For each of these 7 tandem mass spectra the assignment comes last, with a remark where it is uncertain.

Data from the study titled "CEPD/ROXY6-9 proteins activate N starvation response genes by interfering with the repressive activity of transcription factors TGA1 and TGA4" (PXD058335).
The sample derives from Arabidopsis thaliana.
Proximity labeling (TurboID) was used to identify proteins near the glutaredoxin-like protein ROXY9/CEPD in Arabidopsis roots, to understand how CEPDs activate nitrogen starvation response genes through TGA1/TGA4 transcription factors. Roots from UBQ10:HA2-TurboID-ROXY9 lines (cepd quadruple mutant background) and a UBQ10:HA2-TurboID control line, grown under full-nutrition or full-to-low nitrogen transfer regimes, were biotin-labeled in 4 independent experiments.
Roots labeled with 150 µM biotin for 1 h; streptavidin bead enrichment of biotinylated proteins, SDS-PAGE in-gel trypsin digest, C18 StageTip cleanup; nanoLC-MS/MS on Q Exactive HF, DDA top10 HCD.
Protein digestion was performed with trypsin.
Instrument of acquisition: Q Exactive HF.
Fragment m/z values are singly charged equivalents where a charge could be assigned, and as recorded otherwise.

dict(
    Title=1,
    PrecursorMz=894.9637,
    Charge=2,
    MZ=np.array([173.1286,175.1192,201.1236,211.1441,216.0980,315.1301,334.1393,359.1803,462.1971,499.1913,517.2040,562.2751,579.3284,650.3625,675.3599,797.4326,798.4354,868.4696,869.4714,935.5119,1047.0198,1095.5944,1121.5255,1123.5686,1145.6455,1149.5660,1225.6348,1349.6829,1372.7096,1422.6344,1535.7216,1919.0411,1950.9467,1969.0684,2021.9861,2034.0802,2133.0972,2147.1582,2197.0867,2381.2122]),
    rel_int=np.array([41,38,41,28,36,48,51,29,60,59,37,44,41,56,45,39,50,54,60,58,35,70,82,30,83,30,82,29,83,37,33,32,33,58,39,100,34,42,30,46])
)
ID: SLSQFENLAFASGFLR selected as M+2
Est. probability: 75%
Not ruled out: SLSQFEN[Deamidated]LAFASGFLR selected as M+1, 10%
The extra dalton could be deamidation or an isotope peak.
Precursor neutral mass: 1787.913 Da (M+2 peak)
What each peak is for the leading candidate:
- 173.1286: a2
- 175.1192: y1
- 201.1236: b2
- 579.3284: y5
- 650.3625: y6
- 797.4326: y7
- 798.4354: y7 M+1
- 868.4696: y8
- 869.4714: y8 M+1
- 1095.5944: y10

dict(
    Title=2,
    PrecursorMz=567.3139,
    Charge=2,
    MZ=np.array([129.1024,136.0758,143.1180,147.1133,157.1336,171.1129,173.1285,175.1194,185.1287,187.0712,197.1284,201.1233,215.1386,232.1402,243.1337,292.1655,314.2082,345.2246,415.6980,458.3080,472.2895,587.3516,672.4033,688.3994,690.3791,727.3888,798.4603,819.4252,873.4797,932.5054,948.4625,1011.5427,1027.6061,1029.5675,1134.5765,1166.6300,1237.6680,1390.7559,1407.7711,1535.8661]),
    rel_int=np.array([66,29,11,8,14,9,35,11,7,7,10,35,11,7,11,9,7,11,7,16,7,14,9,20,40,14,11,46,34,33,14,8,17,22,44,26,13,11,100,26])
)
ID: SLIEGSSAIQK selected as M+1
Est. probability: 85%
Formula: C48H85N13O18; Bonds covered: 4 of 10; Precursor neutral mass: 1132.613 Da (M+1 peak)
What each peak is:
- 129.1024: y1-H2O
- 147.1133: y1
- 173.1285: a2
- 201.1233: b2
- 314.2082: b3
- 690.3791: y7
- 819.4252: y8
- 932.5054: y9

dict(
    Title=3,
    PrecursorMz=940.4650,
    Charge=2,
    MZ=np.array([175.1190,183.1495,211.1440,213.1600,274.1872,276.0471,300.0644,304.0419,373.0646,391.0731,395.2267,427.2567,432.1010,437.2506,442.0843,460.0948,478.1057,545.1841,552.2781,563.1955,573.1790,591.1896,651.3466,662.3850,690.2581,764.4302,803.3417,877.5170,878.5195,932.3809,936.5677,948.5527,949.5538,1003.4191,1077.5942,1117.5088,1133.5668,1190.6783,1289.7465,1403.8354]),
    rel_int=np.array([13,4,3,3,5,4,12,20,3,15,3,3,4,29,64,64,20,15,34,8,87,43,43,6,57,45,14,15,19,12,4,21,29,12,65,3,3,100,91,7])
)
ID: C[Pyro-carbamidomethyl]C[Carbamidomethyl]SSIVLEALIVDYVR
Est. probability: 90%
Precursor mass error: -3.5 ppm; Bonds covered: 14 of 15; Precursor neutral mass: 1878.915 Da
What each peak is:
- 175.1190: y1
- 213.1600: int(IV)
- 274.1872: y2
- 276.0471: a2
- 304.0419: b2
- 373.0646: b3-H2O
- 391.0731: b3
- 427.2567: int(LEAL)
- 437.2506: y3
- 460.0948: b4-H2O
- 478.1057: b4
- 552.2781: y4
- 563.1955: a5
- 573.1790: b5-H2O
- 591.1896: b5
- 651.3466: y5
- 690.2581: b6
- 764.4302: y6
- 803.3417: b7
- 877.5170: y7
- 932.3809: b8
- 948.5527: y8
- 1003.4191: b9
- 1077.5942: y9
- 1190.6783: y10
- 1289.7465: y11

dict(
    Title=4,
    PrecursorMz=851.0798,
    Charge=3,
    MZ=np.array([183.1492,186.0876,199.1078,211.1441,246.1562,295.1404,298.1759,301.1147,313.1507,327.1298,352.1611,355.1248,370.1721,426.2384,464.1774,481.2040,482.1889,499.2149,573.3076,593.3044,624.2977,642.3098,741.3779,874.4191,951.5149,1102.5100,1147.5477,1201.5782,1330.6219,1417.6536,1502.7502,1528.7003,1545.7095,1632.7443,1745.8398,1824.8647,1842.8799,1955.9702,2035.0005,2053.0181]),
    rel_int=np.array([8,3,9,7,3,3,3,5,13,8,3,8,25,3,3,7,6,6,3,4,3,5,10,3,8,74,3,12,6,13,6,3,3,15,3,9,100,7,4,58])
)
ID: [Formyl]-VANGEPLPLSQSEVPMSGHAFEAR
Est. probability: 80%
Precursor neutral mass: 2550.218 Da
What each peak is:
- 183.1492: int(PL-CO)
- 186.0876: int(AN)
- 199.1078: b2
- 211.1441: int(PL)
- 246.1562: y2
- 295.1404: b3-H2O
- 298.1759: int(PLS)
- 301.1147: int(NGE)
- 313.1507: b3
- 352.1611: b4-H2O
- 370.1721: b4
- 426.2384: int(PLSQ)
- 481.2040: b5-H2O
- 482.1889: b5-NH3
- 499.2149: b5
- 593.3044: y5
- 642.3098: int(PLSQSE)
- 874.4191: y8
- 1102.5100: y10
- 1201.5782: y11
- 1330.6219: y12
- 1417.6536: y13
- 1545.7095: y14
- 1632.7443: y15
- 1745.8398: y16
- 1824.8647: y17-H2O
- 1842.8799: y17
- 1955.9702: y18
- 2035.0005: y19-H2O
- 2053.0181: y19

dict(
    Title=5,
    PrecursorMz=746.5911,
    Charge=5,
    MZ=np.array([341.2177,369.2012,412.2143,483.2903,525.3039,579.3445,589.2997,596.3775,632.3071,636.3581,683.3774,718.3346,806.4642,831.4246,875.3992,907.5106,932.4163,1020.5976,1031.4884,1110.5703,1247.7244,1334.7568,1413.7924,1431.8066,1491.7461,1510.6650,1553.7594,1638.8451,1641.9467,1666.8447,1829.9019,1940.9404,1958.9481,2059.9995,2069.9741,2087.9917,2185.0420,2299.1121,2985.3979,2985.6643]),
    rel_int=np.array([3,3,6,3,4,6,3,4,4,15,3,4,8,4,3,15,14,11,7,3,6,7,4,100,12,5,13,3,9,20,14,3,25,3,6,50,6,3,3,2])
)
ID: PGSSFLELSQLAGHELYEEPLPSGGIITGIGPIHGR
Est. probability: 99%
Formula: C168H262N44O52; Precursor mass error: -0.5 ppm; Bonds covered: 17 of 35; Protein: Methylcrotonoyl-CoA carboxylase beta chain, mitochondrial (MCCB, Q9LDD8); Protein positions: 112-147; Precursor neutral mass: 3727.919 Da
What each peak is:
- 341.2177: int(GGII)
- 369.2012: y3
- 525.3039: int(PSGGII)
- 589.2997: b6
- 636.3581: y6
- 718.3346: b7
- 806.4642: y8
- 831.4246: b8
- 907.5106: y9
- 1020.5976: y10
- 1247.7244: y13
- 1334.7568: y14
- 1413.7924: y15-H2O
- 1431.8066: y15
- 1553.7594: b15
- 1638.8451: a16
- 1641.9467: y17
- 1666.8447: b16
- 1829.9019: b17
- 1940.9404: b18-H2O
- 1958.9481: b18
- 2059.9995: a19
- 2069.9741: b19-H2O
- 2087.9917: b19
- 2185.0420: b20

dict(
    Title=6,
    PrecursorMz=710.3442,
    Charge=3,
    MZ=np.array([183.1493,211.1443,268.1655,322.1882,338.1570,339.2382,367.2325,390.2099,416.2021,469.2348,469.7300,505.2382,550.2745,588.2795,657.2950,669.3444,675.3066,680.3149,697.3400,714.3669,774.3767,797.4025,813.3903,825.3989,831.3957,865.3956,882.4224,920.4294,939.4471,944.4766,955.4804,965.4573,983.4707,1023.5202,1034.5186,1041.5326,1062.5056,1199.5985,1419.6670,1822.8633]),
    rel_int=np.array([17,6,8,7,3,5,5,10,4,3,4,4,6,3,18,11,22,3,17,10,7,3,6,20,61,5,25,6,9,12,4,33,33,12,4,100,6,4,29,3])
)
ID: unidentified
Precursor neutral mass: 2128.011 Da

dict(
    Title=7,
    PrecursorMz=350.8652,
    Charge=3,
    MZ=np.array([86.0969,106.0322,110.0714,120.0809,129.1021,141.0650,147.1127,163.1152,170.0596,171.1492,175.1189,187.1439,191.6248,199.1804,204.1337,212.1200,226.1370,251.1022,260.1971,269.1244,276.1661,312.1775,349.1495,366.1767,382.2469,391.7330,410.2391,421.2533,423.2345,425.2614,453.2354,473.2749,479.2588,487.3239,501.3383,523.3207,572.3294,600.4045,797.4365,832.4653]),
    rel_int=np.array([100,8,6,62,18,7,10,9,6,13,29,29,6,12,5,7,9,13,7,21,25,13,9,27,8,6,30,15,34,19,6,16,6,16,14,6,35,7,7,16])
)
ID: PGNPLFLHR
Est. probability: 99%
Formula: C49H75N15O11; Precursor mass error: -3.1 ppm; Bonds covered: 6 of 8; Precursor neutral mass: 1049.574 Da
What each peak is:
- 86.0969: immonium L/I
- 110.0714: immonium H
- 120.0809: immonium F
- 175.1189: y1
- 269.1244: b3
- 312.1775: y2
- 349.1495: b4-NH3
- 366.1767: b4
- 391.7330: y6++
- 425.2614: y3
- 479.2588: b5
- 572.3294: y4